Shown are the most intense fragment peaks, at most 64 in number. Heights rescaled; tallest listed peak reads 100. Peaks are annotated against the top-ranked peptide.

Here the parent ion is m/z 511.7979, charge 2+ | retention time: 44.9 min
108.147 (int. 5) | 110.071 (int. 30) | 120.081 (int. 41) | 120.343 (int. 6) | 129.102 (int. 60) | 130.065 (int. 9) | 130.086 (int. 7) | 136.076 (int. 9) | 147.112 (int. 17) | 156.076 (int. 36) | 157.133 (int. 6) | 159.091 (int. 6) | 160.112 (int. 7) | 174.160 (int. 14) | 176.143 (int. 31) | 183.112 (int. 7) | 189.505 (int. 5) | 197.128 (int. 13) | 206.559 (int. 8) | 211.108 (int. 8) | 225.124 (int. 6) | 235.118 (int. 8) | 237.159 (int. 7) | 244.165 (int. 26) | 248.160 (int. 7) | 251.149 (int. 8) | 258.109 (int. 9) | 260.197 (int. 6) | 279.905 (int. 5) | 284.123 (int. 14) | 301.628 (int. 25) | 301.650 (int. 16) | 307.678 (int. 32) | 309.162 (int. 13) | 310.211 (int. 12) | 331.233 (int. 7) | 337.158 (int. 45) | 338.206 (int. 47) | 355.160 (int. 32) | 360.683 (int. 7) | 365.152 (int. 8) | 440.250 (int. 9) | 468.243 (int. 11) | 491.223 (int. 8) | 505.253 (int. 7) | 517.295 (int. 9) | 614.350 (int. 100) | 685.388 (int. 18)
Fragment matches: 147.11 y(1)+, 260.20 y(2)+, 331.23 y(3)+, 517.30 y(5)+, 614.35 y(6)+, 307.68 y(6)++, 685.39 y(7)+, 225.12 b(2)+, 338.21 b(3)+, 129.10 y(1)-H2O+, 130.09 y(1)-NH3+, 197.13 a(2)+, 310.21 a(3)+, 258.11 int. GEA, 284.12 int. PGE, 355.16 int. APGE, 468.24 int. PGEAL
Plausible peptides:
1. (pyro)-QILAPGEALK: confident
Modified residues: cyclisation to pyroglutamate on the N-terminus | Elemental formula: C47H79N11O14 | Monoisotopic mass: 1021.5808 Da | Error: +0.4 ppm | Matched intensity: 48% | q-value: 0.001 | Source protein: Complement C4 gamma chain (XELAEV_18039156mg, A0A974C709) | Protein positions: 565-574 | Neutral mass: 1021.581 Da | Stretches of unproven order: Q1-I2, G6-E7

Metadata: The origin of the sample is Xenopus laevis. Digestion: trypsin. The fragmentation method was HCD, and the measurements were made on Q Exactive HF-X.